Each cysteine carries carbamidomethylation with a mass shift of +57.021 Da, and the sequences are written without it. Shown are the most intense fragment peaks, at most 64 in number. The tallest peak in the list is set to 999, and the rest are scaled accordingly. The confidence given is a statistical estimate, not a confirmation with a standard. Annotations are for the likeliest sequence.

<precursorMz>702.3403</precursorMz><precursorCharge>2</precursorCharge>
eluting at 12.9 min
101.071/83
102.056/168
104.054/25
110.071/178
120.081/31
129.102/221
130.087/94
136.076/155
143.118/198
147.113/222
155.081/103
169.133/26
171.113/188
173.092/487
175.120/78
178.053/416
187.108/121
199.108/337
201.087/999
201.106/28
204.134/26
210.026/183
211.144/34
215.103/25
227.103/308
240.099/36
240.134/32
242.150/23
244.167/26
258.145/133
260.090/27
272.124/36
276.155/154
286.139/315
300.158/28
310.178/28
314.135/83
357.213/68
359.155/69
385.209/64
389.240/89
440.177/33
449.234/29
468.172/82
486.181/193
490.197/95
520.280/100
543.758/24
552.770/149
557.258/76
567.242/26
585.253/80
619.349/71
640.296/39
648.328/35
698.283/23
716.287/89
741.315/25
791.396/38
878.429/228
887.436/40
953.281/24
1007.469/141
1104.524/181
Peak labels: 147.113 y1 | 276.155 y2 | 389.240 y3 | 520.280 y4 | 619.349 y5 | 791.396 y7 | 878.429 y8 | 1007.469 y9 | 1104.524 y10 | 552.770 y10++ | 201.087 b2 | 300.158 b3 | 129.102 y1-H2O | 130.087 y1-NH3 | 258.145 y2-H2O | 543.758 y10-H2O++ | 173.092 a2 | 187.108 DV-CO internal | 199.108 PE-CO internal | 215.103 DV internal | 227.103 PE internal | 260.090 SGD internal | 272.124 GDV internal | 314.135 PES internal | 359.155 SGDV internal | 486.181 PESGD internal | 585.253 PESGDV internal | 102.056 immonium E | 104.054 immonium M
Best candidate: AEVPESGDVMIEK, 99%
Modifications: none; Elemental formula: C59H98N14O23S; Monoisotopic mass: 1402.6650 Da; Bonds covered: 10 of 12; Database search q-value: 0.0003; Observed mass: 1402.666 Da
Looks chimeric with: GLDVIQQAQSGTGK (2+, m/z 701.37): 171.113 b2 | 204.134 y2 | 286.139 b3 | 385.209 b4 | 449.234 y5 | 648.328 y7

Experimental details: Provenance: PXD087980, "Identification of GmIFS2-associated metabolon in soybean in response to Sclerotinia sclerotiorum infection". The sample analysed here came from Glycine max. Conditions of this sample: strain: Williams 82; material: stem; genotype: GmIFS2-YFP transgenic; treatment: Sclerotinia sclerotiorum infection; extract: anti-GFP co-immunoprecipitation. Peptides were produced with trypsin as the protease. The spectra were recorded on Q Exactive.